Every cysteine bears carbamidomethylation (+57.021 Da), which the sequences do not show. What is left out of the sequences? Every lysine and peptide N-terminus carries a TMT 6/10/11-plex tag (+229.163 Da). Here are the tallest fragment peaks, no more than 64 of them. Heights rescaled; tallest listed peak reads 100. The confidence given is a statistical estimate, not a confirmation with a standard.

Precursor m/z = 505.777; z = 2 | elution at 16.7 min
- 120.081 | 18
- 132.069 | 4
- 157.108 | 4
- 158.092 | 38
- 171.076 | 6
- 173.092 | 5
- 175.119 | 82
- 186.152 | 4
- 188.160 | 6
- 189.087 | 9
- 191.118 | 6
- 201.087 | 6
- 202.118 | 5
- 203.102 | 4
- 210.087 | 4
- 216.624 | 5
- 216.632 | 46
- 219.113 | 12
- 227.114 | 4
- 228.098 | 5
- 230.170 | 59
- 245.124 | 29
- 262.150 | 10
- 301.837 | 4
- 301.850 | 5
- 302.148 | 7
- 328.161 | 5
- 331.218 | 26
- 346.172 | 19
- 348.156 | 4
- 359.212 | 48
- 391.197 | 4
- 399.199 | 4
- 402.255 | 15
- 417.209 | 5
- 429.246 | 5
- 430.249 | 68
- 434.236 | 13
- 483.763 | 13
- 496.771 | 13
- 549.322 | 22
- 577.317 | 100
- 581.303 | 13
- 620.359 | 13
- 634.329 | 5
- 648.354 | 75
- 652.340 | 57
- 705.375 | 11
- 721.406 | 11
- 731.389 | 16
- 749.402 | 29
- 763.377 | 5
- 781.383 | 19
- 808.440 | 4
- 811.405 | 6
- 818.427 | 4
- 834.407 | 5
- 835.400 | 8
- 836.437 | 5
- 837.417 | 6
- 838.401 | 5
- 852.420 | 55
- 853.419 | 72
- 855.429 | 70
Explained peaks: 577.317: b3, 175.119: y1, 648.354: b4, 430.249: b2, 230.170: intact tag, 652.340: y6, 359.212: b1, 158.092: y1-NH3, 749.402: b5, 245.124: y2-NH3, 331.218: a1, 549.322: a3, 346.172: y3-NH3, 120.081: imm(F), 731.389: b5-H2O, 402.255: a2, 620.359: a4, 496.771: parent-H2O²⁺, 434.236: y4, 581.303: y5, 219.113: int. AF, 721.406: a5, 262.150: y2, 189.087: int. TS, 191.118: int. AF-CO, 171.076: int. TS-H2O, 417.209: y4-NH3, 634.329: y6-H2O, 836.437: b6, 173.092: int. AT, 818.427: b6-H2O, 157.108: y1-H2O, 808.440: a6, 391.197: int. AFAT
Hits:
1. EAFATSR | 99%
Monoisotopic mass: 1009.5395 Da
Explained intensity: 68%
From protein: Paramyosin (A0A286QYA2)
Residues: 758-764
Order not shown by the fragments: none

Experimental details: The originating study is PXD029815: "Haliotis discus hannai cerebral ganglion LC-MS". The sample was taken from Haliotis discus hannai. Sample details: run type: fraction series; material: cerebral ganglion; time of day: 00:00 (group D) and 12:00 (group L) mixed in TMT set. Digestion enzyme: trypsin. The mass spectrometer used was LTQ FT, with HCD as the fragmentation method.